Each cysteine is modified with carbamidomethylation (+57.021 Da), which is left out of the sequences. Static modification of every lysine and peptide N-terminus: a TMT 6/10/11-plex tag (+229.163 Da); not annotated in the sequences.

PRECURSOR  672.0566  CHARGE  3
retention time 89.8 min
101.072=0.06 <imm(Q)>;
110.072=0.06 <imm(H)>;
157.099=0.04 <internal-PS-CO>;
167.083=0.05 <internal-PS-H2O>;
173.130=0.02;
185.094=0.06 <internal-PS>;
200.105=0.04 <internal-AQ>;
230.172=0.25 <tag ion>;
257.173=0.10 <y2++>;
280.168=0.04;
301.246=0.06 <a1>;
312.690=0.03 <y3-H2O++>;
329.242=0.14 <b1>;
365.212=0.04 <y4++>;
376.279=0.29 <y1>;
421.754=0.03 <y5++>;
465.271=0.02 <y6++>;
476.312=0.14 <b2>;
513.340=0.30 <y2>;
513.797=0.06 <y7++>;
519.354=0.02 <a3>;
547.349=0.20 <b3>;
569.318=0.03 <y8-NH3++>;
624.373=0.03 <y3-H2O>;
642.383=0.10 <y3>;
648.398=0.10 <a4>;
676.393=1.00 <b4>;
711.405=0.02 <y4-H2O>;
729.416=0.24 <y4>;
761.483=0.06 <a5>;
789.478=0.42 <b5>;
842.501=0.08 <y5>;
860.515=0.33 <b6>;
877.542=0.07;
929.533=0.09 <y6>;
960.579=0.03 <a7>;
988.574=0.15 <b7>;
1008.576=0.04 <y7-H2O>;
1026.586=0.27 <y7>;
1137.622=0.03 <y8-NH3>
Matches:
1) VFAEIAQPSLSEHK - firm, 99%
Elemental formula: C86[13C]8H150N20[15N]2O26 | Calculated monoisotopic mass: 2013.1301 Da | Error: +8.9 ppm | Source protein: Ferredoxin (Dhaf_3879, B8FSA7) | Residues: 119-132 | Residues the ladder does not order: none

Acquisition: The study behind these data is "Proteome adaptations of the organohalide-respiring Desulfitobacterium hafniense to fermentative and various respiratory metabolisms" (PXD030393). Derived from Desulfitobacterium hafniense DCB-2. Sample conditions: strain: DCB-2; material: cells; extract: OFF-Gel peptide fraction; fraction: 05. Proteolysis was carried out with trypsin. Setup: Orbitrap Fusion Lumos, HCD.